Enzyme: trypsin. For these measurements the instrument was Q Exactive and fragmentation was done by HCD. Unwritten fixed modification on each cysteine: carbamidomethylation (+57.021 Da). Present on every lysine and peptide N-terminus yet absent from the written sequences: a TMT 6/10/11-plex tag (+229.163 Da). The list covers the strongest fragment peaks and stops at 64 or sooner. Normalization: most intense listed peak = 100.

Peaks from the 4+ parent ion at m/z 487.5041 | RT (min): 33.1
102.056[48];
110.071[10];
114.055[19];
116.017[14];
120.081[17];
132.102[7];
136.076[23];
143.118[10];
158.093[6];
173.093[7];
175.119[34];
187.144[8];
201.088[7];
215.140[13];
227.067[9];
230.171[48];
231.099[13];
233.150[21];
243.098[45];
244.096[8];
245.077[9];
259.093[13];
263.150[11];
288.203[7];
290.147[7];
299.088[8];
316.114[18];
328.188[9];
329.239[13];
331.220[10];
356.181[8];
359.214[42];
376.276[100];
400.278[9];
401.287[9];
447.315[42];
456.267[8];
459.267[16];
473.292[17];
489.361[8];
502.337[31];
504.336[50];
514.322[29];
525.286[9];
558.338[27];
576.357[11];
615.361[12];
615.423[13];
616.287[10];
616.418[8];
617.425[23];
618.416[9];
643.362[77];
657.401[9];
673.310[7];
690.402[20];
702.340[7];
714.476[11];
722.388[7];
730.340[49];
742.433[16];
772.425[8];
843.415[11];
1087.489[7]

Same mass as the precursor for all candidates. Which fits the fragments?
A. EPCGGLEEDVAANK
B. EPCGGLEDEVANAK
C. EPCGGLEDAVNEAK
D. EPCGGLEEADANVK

Final answer: C, EPCGGLEDAVNEAK.

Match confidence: 99%
Peak labels: E immonium 102.056, whole tag 230.171, internal EDA 316.114, a1 331.220, b1 359.214, y1 376.276, y2 447.315, b2 456.267, y3-H2O 558.338, y3 576.357, b3 616.287, b4 673.310, y4 690.402, a5 702.340, b5 730.340, b6 843.415, b8 1087.489